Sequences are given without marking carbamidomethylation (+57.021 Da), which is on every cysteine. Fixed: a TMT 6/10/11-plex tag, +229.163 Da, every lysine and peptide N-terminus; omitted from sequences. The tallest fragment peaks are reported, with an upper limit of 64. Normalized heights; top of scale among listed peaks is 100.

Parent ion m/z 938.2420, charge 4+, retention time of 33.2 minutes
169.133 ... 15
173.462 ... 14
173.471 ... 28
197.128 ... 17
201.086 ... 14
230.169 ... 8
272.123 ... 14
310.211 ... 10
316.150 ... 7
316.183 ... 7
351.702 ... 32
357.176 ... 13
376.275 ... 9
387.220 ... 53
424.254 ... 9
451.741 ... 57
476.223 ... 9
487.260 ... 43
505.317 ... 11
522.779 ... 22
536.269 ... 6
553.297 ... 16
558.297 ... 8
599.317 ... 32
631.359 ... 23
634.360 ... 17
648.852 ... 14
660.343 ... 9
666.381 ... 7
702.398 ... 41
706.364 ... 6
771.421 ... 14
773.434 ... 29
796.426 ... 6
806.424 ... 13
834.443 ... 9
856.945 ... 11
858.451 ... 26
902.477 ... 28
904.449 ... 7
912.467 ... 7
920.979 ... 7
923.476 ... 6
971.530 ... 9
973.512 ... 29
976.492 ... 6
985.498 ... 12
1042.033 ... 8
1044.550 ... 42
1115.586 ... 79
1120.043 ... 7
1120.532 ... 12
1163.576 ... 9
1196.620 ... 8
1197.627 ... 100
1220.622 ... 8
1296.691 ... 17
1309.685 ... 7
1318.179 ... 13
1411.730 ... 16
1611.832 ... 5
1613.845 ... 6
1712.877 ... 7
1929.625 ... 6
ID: VSSQAAEAAAPVLNELEQTSLDVPELSHEEK
Certainty: 99%
Lower-ranked matches: none close
Calculated mass: 3748.9413 Da
Precursor error: -0.6 ppm
Share of listed intensity explained: 68%
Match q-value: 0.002
Source protein: Mitochondrial ribosomal protein l7-like protein (CTHT_0062090, G0SE17)
Species: Chaetomium thermophilum
Observed mass: 3748.939 Da
Order taken from the database: V1-Q4, P11-L13, N14-E15, S20-L21, P24-E25
Peak assignments: int PV-CO = 169.13; int PV = 197.13; int AE = 201.09; whole tag = 230.17; int AAE = 272.12; int PVL = 310.21; int SLD = 316.15; int LNE = 357.18; y1 = 376.28; int PVLN = 424.25; y2 = 505.32; int PVLNE = 553.30; y8^2+ = 599.32; b4 = 631.36; y3 = 634.36; y9^2+ = 648.85; int PVLNEL = 666.38; b5 = 702.40; y10^2+ = 706.36; y4 = 771.42; b6 = 773.43; y12^2+ = 806.42; y13^2+ = 856.95; y5 = 858.45; b7 = 902.48; y14-NH3^2+ = 912.47; y14^2+ = 920.98; y6 = 971.53; b8 = 973.51; y15-H2O^2+ = 976.49; y15^2+ = 985.50; y16^2+ = 1042.03; b9 = 1044.55; b10 = 1115.59; y18^2+ = 1163.58; y8 = 1197.63; y9 = 1296.69; y21^2+ = 1318.18; y10 = 1411.73; y12 = 1611.83; y13 = 1712.88

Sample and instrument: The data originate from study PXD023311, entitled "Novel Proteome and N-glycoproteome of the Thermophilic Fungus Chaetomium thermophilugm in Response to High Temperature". Sample from Thermochaetoides thermophila. Recorded for this sample: strain: CGMCC 3.17990; material: mycelium; medium: CCM medium; time: 3 days growth; temperature: 30, 50 and 55 °C mixed in one TMT set; fraction: 9. Enzyme: trypsin. Acquisition details: instrument Q Exactive Plus, fragmentation HCD.